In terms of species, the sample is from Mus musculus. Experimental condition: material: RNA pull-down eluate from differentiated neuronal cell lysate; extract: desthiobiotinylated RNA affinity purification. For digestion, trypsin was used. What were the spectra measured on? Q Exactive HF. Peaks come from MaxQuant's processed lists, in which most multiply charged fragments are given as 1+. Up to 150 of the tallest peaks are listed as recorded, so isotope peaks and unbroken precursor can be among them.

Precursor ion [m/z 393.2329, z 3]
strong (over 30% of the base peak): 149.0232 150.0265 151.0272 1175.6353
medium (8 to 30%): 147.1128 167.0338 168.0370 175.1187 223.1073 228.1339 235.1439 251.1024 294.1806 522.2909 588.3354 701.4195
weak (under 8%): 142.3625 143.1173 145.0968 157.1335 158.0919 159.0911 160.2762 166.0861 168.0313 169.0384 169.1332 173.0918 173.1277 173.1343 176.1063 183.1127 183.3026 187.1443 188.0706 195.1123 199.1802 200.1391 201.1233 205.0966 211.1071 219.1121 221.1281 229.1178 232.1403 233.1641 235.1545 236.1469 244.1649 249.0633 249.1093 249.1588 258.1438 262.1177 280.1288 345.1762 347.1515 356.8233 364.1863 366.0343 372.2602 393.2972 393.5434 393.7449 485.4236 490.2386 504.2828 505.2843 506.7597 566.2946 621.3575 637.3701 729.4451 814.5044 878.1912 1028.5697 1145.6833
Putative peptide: LSYLLSEKPK [99%]
Matched intensity: 15%
Cleavages seen: 7 of 9
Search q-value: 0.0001
Protein's organism: Mus musculus
Measured neutral mass: 1176.677 Da
Order not fixed by the main ion series: L1-S2, S6-E7
Labelled peaks: 147.1128 y1+ | 244.1649 y2+ | 372.2602 y3+ | 588.3354 y5+ | 701.4195 y6+ | 814.5044 y7+ | 201.1233 b2+ | 364.1863 b3+ | 183.1127 b2-H2O+ | 173.1277 a2+